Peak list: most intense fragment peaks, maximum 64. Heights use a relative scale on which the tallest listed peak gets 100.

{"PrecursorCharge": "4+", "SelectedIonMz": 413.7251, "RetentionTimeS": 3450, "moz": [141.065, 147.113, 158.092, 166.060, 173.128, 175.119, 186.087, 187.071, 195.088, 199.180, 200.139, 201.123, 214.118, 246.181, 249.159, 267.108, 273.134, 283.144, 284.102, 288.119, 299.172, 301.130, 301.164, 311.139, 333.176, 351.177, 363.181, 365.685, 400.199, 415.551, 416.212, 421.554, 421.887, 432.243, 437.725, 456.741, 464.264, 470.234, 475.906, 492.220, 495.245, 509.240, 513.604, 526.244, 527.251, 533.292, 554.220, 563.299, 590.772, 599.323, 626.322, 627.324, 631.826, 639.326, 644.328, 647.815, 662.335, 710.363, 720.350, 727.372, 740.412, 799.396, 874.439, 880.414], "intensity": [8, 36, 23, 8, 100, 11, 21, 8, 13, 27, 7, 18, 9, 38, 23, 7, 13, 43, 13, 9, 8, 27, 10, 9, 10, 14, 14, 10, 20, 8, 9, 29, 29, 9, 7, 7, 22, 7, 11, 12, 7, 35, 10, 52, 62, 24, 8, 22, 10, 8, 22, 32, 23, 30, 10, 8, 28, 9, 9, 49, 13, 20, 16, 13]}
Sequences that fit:
  LLYHGGVIHETGEVK (0.99)
Formula: C75H118N20O22 | Calculated mass: 1650.8730 Da | Precursor error: -1.0 ppm | Matched intensity: 34% | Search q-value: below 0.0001 | Protein: Peptide chain release factor 3 (prfC, A0A150WDZ9) | Residues: 34-48 | Precursor neutral mass: 1650.871 Da
Labelled peaks: 147.113 [y1] | 199.180 [a2] | 214.118 [internal-GGV] | 246.181 [y2] | 288.119 [internal-ETG] | 351.177 [internal-HGGV] | 400.199 [y7++] | 421.554 [y12+++] | 421.887 [y12+++ isotope] | 432.243 [y4] | 456.741 [y8++] | 475.906 [y13+++] | 513.604 [y14+++] | 533.292 [y5] | 563.299 [y11++] | 631.826 [y12++] | 639.326 [b12++] | 644.328 [y6-H2O] | 662.335 [y6] | 740.412 [b7] | 799.396 [y7]

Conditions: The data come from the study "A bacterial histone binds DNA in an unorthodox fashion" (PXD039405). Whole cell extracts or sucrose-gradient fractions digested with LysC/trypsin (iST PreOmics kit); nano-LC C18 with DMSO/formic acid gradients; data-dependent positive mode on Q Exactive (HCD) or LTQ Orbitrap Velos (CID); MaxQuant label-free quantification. Sample conditions: organism: Bdellovibrio bacteriovorus; material: cells; extract: whole cell extract; method: Q Exactive, HCD, 120 min gradient. Digestion of the proteins employed trypsin. Ions fragmented via HCD.